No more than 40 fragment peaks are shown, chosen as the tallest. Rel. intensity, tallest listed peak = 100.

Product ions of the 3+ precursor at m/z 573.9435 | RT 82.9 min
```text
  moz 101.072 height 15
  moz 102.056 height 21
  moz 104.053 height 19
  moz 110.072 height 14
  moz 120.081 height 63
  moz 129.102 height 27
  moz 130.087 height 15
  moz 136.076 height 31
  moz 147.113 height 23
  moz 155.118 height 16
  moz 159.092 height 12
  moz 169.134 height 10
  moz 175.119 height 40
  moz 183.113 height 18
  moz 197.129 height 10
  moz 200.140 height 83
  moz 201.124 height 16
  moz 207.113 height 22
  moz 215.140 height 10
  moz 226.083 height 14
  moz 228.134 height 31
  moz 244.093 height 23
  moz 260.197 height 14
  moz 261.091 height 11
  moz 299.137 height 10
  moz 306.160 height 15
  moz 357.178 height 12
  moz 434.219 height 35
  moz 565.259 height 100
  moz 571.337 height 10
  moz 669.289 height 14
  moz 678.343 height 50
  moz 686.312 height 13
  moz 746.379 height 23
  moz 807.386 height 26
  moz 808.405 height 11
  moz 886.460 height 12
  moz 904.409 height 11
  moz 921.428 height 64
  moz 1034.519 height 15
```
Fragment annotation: 565.259 [y4], 200.140 [a2], 921.428 [y7], 678.343 [y5], 175.119 [y1], 434.219 [y3], 228.134 [b2], 807.386 [y6], 244.093 [internal DQ], 102.056 [imm E], 104.053 [imm M], 306.160 [y2], 101.072 [imm Q], 1034.519 [y8], 669.289 [b7-17], 686.312 [b7], 357.178 [internal INE], 904.409 [y7-17]
Peptide matches:
#1 NIGDQSAINELMQMR, very strong, 99%
PTMs: none; Formula: C69H118N22O25S2; Calculated mass: 1718.8080 Da; Matched intensity: 60%; Protein: Signal recognition particle subunit SRP68 (SRP68, Q9UHB9); Position in protein: 250-264; Species: Homo sapiens; Observed mass: 1718.809 Da

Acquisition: Sample origin: Homo sapiens. Fragment ions were generated by HCD.